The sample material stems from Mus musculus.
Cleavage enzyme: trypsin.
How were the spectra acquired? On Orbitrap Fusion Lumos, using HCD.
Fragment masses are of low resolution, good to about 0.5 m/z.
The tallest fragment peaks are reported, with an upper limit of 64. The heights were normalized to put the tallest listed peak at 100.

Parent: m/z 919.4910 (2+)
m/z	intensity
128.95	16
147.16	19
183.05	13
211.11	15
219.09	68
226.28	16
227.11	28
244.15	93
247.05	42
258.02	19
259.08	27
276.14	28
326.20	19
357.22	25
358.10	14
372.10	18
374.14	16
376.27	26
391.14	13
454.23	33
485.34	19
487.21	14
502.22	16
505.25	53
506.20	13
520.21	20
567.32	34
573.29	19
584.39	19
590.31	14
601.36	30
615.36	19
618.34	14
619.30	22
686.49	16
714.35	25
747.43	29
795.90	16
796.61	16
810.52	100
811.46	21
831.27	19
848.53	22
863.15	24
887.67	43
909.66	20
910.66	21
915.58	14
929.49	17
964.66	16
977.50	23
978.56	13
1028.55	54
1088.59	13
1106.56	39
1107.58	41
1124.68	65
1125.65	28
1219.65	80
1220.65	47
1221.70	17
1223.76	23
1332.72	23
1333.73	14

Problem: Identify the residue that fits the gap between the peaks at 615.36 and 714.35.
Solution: Gap of 98.99 observed, consistent with residue mass 99.07 for valine (V).

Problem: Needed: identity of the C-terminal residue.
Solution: That is lysine (K).

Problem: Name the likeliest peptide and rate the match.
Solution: LPEM[Oxidation]QVSQVPEVQLPK, confident, 99%

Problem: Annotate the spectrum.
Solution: 810.52 y7 | 244.15 y2 | 1124.68 y10 | 1028.55 b9 | 1107.58 b10-H2O | 227.11 y2-NH3 | 714.35 b6 | 357.22 y3 | 863.15 y15 2+ | 1223.76 y11 | 811.46 y7 13C | 910.66 precursor-H2O 2+ | 909.66 y8 | 615.36 b5 | 485.34 y4 | 147.16 y1 | 584.39 y5 | 929.49 b8 | 226.28 y2-H2O | 211.11 b2 | 487.21 b4

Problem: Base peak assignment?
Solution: mz=810.52; ion=y7; description=the last 7 residues (PEVQLPK), charge 1+